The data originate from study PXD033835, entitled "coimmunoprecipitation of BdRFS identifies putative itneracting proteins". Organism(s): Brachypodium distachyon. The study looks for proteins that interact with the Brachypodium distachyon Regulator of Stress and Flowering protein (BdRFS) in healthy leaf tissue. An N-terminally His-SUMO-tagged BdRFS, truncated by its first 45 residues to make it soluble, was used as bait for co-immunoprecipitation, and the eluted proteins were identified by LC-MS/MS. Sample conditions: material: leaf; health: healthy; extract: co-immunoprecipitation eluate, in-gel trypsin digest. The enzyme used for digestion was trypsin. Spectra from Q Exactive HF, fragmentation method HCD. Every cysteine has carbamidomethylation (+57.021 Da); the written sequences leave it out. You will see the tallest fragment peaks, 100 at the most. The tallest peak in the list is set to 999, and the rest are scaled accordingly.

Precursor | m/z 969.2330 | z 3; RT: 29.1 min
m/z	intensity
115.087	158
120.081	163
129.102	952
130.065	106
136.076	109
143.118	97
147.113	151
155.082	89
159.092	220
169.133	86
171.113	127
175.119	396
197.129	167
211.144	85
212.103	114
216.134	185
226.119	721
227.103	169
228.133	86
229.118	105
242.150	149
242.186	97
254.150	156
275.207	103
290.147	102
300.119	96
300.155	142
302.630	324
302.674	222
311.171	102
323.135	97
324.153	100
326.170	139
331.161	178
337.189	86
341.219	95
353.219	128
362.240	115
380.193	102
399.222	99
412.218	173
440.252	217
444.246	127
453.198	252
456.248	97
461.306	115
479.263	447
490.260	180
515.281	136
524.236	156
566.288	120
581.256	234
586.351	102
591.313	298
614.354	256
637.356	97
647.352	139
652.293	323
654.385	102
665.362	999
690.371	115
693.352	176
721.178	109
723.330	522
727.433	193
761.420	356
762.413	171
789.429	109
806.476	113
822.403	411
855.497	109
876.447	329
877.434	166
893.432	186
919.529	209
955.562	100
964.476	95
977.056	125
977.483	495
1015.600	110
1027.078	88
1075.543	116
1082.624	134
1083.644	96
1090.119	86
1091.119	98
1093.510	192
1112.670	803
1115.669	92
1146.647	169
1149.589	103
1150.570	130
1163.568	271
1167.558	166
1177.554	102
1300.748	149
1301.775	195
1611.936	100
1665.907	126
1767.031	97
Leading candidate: SKDLAVLQVDAPSDLLKPIIVGQSSALK
Estimated probability: 90%
Modifications: none
Calculated monoisotopic mass: 2904.6536 Da
Precursor error: +8.1 ppm
Explained intensity: 19%
Backbone bonds with an ion: 11 of 27
From protein: PDZ domain-containing protein (LOC100821363, A0A0Q3E9C1)
Position in protein: 215-242
Organism: Brachypodium distachyon
Order not shown by the fragments: S1-K2, V9-L16, P18-V21, G22-L27
Fragment annotation: y_1-H2O (129.102); y_1 (147.113); b_2 (216.134); y_2-H2O (242.186); b_3 (331.161); b_4 (444.246); b_5 (515.281); b_6 (614.354); y_7 (690.371); b_7 (727.433); b_8 (855.497); y_21++ (1090.119); y_11 (1112.670); b_16 (1665.907)